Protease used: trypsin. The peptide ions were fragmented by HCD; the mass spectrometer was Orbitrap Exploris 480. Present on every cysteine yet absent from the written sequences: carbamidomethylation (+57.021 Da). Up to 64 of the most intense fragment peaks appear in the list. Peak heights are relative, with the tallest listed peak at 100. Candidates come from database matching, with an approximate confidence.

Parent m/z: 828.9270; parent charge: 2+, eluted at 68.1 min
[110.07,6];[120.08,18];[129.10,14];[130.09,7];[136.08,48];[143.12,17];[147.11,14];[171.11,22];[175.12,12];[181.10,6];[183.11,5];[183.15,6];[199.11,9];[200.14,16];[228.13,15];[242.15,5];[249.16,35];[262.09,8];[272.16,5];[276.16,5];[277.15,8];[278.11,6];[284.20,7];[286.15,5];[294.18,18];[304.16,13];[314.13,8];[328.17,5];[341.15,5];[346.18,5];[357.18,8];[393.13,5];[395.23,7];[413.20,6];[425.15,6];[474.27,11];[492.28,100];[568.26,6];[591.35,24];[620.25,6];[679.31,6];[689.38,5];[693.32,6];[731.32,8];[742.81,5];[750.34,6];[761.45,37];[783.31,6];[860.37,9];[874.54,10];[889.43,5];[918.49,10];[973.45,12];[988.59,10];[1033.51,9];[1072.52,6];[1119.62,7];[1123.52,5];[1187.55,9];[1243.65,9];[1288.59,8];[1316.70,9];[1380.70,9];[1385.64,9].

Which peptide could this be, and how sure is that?
IYGGM[Oxidation]MNIGIVPTFK - high or IYGGMM[Oxidation]NIGIVPTFK - very low
Positional isomers that this scan does not fully resolve.

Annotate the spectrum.
147.11 y1, 294.18 y2, 395.23 y3, 492.28 y4, 591.35 y5, 761.45 y7, 874.54 y8, 988.59 y9, 1119.62 y10, 1380.70 y13, 277.15 b2, 783.31 b7, 129.10 y1-H2O, 130.09 y1-NH3, 474.27 y4-H2O, 1316.70 y13-CH4SO, 889.43 b9-CH4SO, 249.16 a2, 143.12 internal IG-CO, 171.11 internal IG, 181.10 internal PT-H2O, 199.11 internal PT, 200.14 internal NI-CO, 228.13 internal NI, 262.09 internal GGM[Oxidation], 278.11 internal YGG, 284.20 internal IGI, 328.17 internal PTF-H2O, 346.18 internal PTF, 393.13 internal M[Oxidation]MN, 425.15 internal YGGM[Oxidation], 120.08 imm(F), 136.08 imm(Y)

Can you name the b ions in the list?
b2 and b7.